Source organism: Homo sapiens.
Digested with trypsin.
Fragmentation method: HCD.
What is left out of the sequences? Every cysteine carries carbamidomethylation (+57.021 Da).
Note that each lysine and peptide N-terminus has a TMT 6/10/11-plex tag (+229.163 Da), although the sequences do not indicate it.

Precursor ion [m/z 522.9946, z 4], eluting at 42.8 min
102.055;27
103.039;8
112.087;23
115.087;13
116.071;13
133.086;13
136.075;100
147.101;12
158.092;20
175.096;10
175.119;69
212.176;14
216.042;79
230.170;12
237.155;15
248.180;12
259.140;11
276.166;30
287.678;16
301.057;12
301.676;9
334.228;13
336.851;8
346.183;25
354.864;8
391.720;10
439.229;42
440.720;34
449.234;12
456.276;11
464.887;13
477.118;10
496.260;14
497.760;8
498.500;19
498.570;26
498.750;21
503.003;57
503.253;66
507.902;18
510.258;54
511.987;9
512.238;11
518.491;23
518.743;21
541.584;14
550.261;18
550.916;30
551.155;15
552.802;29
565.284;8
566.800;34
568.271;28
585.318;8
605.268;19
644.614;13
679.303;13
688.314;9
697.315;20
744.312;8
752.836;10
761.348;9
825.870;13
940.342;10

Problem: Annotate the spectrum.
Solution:
175.119	y1
276.166	y2
439.229	y3
568.271	y4
697.315	y5
940.342	y6
605.268	y8++
744.312	y10++
237.155	b2++
301.676	b3++
440.720	b5++
346.183	b6+++
464.887	b8+++
761.348	b9++
507.902	b9+++
825.870	b10++
550.916	b10+++
158.092	y1-NH3
259.140	y2-NH3
550.261	y4-H2O
679.303	y5-H2O
456.276	b2-NH3
585.318	b3-NH3
510.258	b6-NH3++
566.800	b7-NH3++
688.314	b8-NH3++
752.836	b9-NH3++
498.500	parent-H3PO4++++
518.491	parent-H2O++++
518.743	parent-NH3++++
102.055	imm(E)
112.087	imm(R-NH3)
136.075	imm(Y)
216.042	imm(Y(ph))
230.170	intact tag
498.750	parent-H3PO4++++ isotope

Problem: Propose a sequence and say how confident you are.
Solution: SREYDRLY(ph)EEYTR
Estimated probability: 0.95

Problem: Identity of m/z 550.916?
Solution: m/z 550.916 is assigned as b10+++, that is, the first 10 residues (SREYDRLYEE), charge 3+.